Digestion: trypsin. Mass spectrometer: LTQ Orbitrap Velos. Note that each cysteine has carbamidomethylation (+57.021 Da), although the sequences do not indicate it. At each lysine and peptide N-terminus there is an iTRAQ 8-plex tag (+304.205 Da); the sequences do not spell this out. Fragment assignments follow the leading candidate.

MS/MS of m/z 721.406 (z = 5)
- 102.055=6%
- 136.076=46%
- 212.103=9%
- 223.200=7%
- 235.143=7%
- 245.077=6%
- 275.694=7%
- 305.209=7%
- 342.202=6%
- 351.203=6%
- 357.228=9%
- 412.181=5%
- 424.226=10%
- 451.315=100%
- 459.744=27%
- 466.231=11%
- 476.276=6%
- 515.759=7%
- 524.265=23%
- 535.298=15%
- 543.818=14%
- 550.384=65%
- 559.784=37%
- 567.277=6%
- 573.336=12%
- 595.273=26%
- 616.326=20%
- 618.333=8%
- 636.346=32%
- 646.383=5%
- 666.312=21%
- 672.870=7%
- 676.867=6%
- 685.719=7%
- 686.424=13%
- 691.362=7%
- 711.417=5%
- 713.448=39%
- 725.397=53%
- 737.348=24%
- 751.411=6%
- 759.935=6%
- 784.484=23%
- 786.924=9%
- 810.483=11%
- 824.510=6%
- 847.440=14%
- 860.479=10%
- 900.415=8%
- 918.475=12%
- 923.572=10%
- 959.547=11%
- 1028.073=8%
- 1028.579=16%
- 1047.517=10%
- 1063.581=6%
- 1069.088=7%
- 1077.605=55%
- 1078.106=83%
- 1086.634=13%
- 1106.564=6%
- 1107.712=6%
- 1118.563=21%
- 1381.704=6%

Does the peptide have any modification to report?
No modification to report.

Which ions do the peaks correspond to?
451.32	y1
550.38	y2
275.69	y2^2
713.45	y3
357.23	y3^2
784.48	y4
676.87	y10^2
725.40	y11^2
959.55	y15^2
535.30	b2
636.35	b3
847.44	b5
918.48	b6
1047.52	b7
1118.56	b8
1028.07	b16^2
1077.61	b17^2
618.33	b3-18
1069.09	b17-17^2
212.10	int. PN
245.08	int. DE
342.20	int. LLD
351.20	int. VPPG
412.18	int. PNAE
466.23	int. PPGVD
595.27	int. PPGVDE
102.06	immonium E
136.08	immonium Y
305.21	tag ion
1028.58	b16^2 isotope
1078.11	b17^2 isotope

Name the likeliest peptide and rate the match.
  TETPNAEALLDLLVNRVPPGVDEAAYVK (prob. 99%)

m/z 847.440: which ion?
mz=847.440; ion=b5; description=the first 5 residues (TETPN), charge 1+